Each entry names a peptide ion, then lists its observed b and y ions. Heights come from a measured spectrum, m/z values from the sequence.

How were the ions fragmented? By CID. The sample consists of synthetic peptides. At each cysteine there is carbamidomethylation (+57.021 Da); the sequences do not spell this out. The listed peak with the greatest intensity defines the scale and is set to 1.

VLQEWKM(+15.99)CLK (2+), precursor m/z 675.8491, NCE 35
{213.160, 0.11} <b2>
{260.197, 0.06} <y2>
{341.218, 0.20} <b3>
{348.183, 0.01} <y5^2>
{392.721, 0.01} <b6^2>
{420.228, 0.21} <y3>
{441.222, 0.08} <y6^2>
{466.239, 0.01} <b7^2>
{470.261, 0.25} <b4>
{505.744, 0.02} <y7^2>
{546.254, 0.05} <b8^2>
{567.263, 0.58} <y4>
{569.773, 1.00} <y8^2>
{602.796, 0.02} <b9^2>
{656.340, 0.25} <b5>
{695.358, 0.51} <y5>
{784.435, 0.08} <b6>
{881.437, 0.90} <y6>
{931.471, 0.09} <b7>
{1010.480, 0.77} <y7>
{1091.501, 0.11} <b8>
{1138.538, 0.34} <y8>
{1204.585, 0.26} <b9>
{1251.622, 0.01} <y9>

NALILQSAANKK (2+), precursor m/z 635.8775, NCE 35
{186.087, 0.03} <b2>
{275.208, 0.02} <y2>
{299.171, 0.55} <b3>
{373.711, 0.01} <y7^2>
{389.251, 0.06} <y3>
{412.255, 0.27} <b4>
{430.253, 0.02} <y8^2>
{460.288, 0.09} <y4>
{486.795, 0.12} <y9^2>
{525.340, 0.08} <b5>
{531.325, 0.09} <y5>
{543.338, 0.38} <y10^2>
{562.825, 0.01} <b11^2>
{578.856, 0.08} <y11^2>
{618.357, 0.39} <y6>
{653.398, 0.03} <b6>
{740.430, 0.02} <b7>
{746.416, 0.36} <y7>
{811.467, 0.02} <b8>
{859.500, 1.00} <y8>
{882.504, 0.03} <b9>
{972.584, 0.58} <y9>
{996.547, 0.03} <b10>
{1085.668, 0.09} <y10>
{1124.642, 0.05} <b11>
{1156.705, 0.01} <y11>

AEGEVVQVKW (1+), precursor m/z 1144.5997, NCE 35
{333.192, 0.02} <y2>
{387.151, 0.04} <b4>
{432.261, 0.04} <y3>
{486.219, 0.16} <b5>
{560.319, 0.12} <y4>
{585.288, 0.26} <b6>
{659.388, 0.14} <y5>
{713.346, 0.56} <b7>
{758.456, 0.12} <y6>
{812.415, 1.00} <b8>
{887.499, 0.01} <y7>
{940.510, 0.15} <b9>
{944.520, 0.33} <y8>
{1073.563, 0.01} <y9>

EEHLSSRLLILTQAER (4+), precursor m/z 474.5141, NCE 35
{175.119, 0.06} <y1>
{188.103, 0.03} <y3^2>
{198.579, 0.01} <b3^2>
{252.132, 0.11} <y4^2>
{255.121, 0.02} <b4^2>
{259.092, 0.01} <b2>
{280.472, 0.01} <b7^3>
{298.637, 0.01} <b5^2>
{302.656, 0.27} <y5^2>
{304.162, 0.43} <y2>
{318.166, 0.01} <b8^3>
{342.153, 0.02} <b6^2>
{355.861, 0.01} <b9^3>
{359.198, 0.03} <y6^2>
{375.199, 0.54} <y3>
{393.556, 0.02} <b10^3>
{396.151, 0.01} <b3>
{420.204, 0.02} <b7^2>
{431.250, 0.15} <b11^3>
{462.940, 0.14} <y12^3>
{472.282, 0.01} <y8^2>
{476.746, 0.01} <b8^2>
{500.635, 0.07} <y13^3>
{503.257, 0.46} <y4>
{507.619, 0.08} <b13^3>
{509.235, 0.14} <b4>
{531.298, 0.15} <b14^3>
{533.288, 0.09} <b9^2>
{546.321, 0.94} <y14^3>
{574.312, 0.01} <b15^3>
{589.830, 0.76} <b10^2>
{604.305, 0.15} <y5>
{606.875, 0.06} <y10^2>
{646.372, 1.00} <b11^2>
{650.391, 0.02} <y11^2>
{683.299, 0.03} <b6>
{693.907, 0.07} <y12^2>
{696.896, 0.24} <b12^2>
{717.389, 0.02} <y6>
{750.449, 0.05} <y13^2>
{760.925, 0.08} <b13^2>
{796.444, 0.01} <b14^2>
{818.978, 0.01} <y14^2>
{830.473, 0.01} <y7>
{952.485, 0.01} <b8>
{1065.569, 0.01} <b9>
{1178.653, 0.01} <b10>

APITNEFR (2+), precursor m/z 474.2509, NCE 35
{169.097, 0.08} <b2>
{175.119, 0.02} <y1>
{282.181, 0.07} <b3>
{283.140, 0.01} <y4^2>
{322.187, 0.19} <y2>
{333.664, 0.01} <y5^2>
{383.229, 0.05} <b4>
{390.206, 0.12} <y6^2>
{438.732, 1.00} <y7^2>
{451.230, 0.08} <y3>
{497.272, 0.01} <b5>
{565.273, 0.22} <y4>
{626.314, 0.09} <b6>
{666.321, 0.63} <y5>
{773.383, 0.01} <b7>
{779.405, 0.38} <y6>
{876.457, 0.02} <y7>

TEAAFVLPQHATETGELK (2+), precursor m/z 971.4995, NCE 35
{302.135, 0.02} <b3>
{373.172, 0.03} <b4>
{389.239, 0.02} <y3>
{446.261, 0.01} <y4>
{493.251, 0.01} <y9^2>
{520.240, 0.03} <b5>
{547.309, 0.04} <y5>
{557.280, 0.01} <y10^2>
{583.304, 0.02} <b11^2>
{605.807, 0.04} <y11^2>
{619.309, 0.06} <b6>
{662.349, 0.04} <y12^2>
{676.351, 0.01} <y6>
{698.349, 0.01} <b13^2>
{711.883, 0.03} <y13^2>
{732.393, 0.04} <b7>
{777.383, 0.06} <b15^2>
{777.399, 0.06} <y7>
{785.417, 0.07} <y14^2>
{820.936, 0.09} <y15^2>
{829.445, 0.01} <b8>
{848.436, 0.07} <y8>
{856.454, 0.13} <y16^2>
{898.447, 0.01} <b17^2>
{920.976, 0.01} <y17^2>
{957.504, 0.01} <b9>
{985.495, 0.05} <y9>
{1094.563, 0.02} <b10>
{1113.553, 0.02} <y10>
{1165.600, 0.03} <b11>
{1210.606, 1.00} <y11>
{1266.648, 0.01} <b12>
{1323.690, 0.29} <y12>
{1395.690, 0.05} <b13>
{1422.759, 0.09} <y13>
{1496.738, 0.01} <b14>
{1553.759, 0.01} <b15>
{1569.827, 0.04} <y14>
{1640.864, 0.01} <y15>
{1682.802, 0.04} <b16>
{1711.901, 0.01} <y16>
{1795.886, 0.01} <b17>

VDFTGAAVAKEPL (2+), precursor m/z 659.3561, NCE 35
{215.103, 0.01} <b2>
{229.155, 0.35} <y2>
{328.703, 0.01} <y6^2>
{358.197, 0.06} <y3>
{362.171, 0.01} <b3>
{364.221, 0.01} <y7^2>
{428.250, 0.10} <y9^2>
{463.219, 0.03} <b4>
{478.774, 0.01} <y10^2>
{480.761, 0.01} <b10^2>
{486.292, 0.24} <y4>
{520.240, 0.02} <b5>
{545.282, 0.04} <b11^2>
{552.308, 0.07} <y11^2>
{557.329, 0.31} <y5>
{591.277, 0.07} <b6>
{593.809, 0.12} <b12^2>
{609.822, 0.01} <y12^2>
{662.314, 0.02} <b7>
{727.435, 0.16} <y7>
{761.383, 0.21} <b8>
{798.472, 0.05} <y8>
{832.420, 0.19} <b9>
{855.493, 0.10} <y9>
{956.541, 0.05} <y10>
{960.515, 0.13} <b10>
{1089.557, 1.00} <b11>
{1103.609, 0.02} <y11>
{1186.610, 0.01} <b12>
{1218.636, 0.01} <y12>

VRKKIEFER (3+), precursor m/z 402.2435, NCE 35
{175.119, 0.27} <y1>
{192.640, 0.01} <b3^2>
{226.119, 0.02} <y3^2>
{256.687, 0.50} <b4^2>
{290.640, 0.05} <y4^2>
{304.162, 0.80} <y2>
{313.229, 0.80} <b5^2>
{347.182, 0.10} <y5^2>
{377.750, 0.36} <b6^2>
{384.272, 0.32} <b3>
{411.229, 0.05} <y6^2>
{451.230, 1.00} <y3>
{451.285, 1.00} <b7^2>
{475.277, 0.15} <y7^2>
{512.367, 0.47} <b4>
{515.806, 0.29} <b8^2>
{553.327, 0.01} <y8^2>
{580.273, 0.84} <y4>
{625.451, 0.04} <b5>
{693.357, 0.27} <y5>
{754.493, 0.01} <b6>
{821.452, 0.01} <y6>
{901.562, 0.01} <b7>

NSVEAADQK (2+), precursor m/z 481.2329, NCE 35
{147.113, 0.05} <y1>
{202.082, 0.19} <b2>
{231.121, 0.01} <y4^2>
{275.171, 0.18} <y2>
{301.151, 0.43} <b3>
{331.161, 0.06} <y6^2>
{380.695, 0.10} <y7^2>
{390.198, 0.23} <y3>
{424.211, 0.13} <y8^2>
{430.193, 0.24} <b4>
{461.235, 0.84} <y4>
{501.230, 0.12} <b5>
{532.273, 0.29} <y5>
{572.267, 0.15} <b6>
{661.315, 1.00} <y6>
{687.294, 0.20} <b7>
{760.384, 0.56} <y7>
{815.353, 0.09} <b8>
{847.416, 0.04} <y8>

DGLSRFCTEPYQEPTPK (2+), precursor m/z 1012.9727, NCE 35
{345.213, 0.01} <y3>
{373.172, 0.01} <b4>
{442.266, 0.05} <y4>
{469.213, 0.01} <b8^2>
{480.245, 0.01} <y8^2>
{529.273, 0.02} <b5>
{544.767, 0.01} <y9^2>
{571.309, 0.01} <y5>
{595.290, 0.01} <y10^2>
{663.793, 0.01} <b11^2>
{675.306, 0.01} <y11^2>
{676.341, 0.01} <b6>
{699.367, 0.02} <y6>
{727.822, 0.01} <b12^2>
{748.840, 0.01} <y12^2>
{792.343, 0.01} <b13^2>
{826.891, 0.01} <y13^2>
{836.372, 0.02} <b7>
{840.870, 0.01} <b14^2>
{862.430, 0.01} <y7>
{870.406, 0.01} <y14^2>
{891.394, 0.01} <b15^2>
{926.949, 0.01} <y15^2>
{937.420, 0.03} <b8>
{955.459, 1.00} <y16^2>
{959.483, 0.30} <y8>
{1066.462, 0.25} <b9>
{1088.526, 0.02} <y9>
{1163.515, 0.01} <b10>
{1189.573, 0.03} <y10>
{1326.578, 0.05} <b11>
{1349.604, 0.01} <y11>
{1454.637, 0.07} <b12>
{1496.673, 0.03} <y12>
{1583.679, 0.25} <b13>
{1652.774, 0.01} <y13>
{1680.732, 0.01} <b14>
{1739.806, 0.01} <y14>
{1781.780, 0.07} <b15>
{1852.890, 0.01} <y15>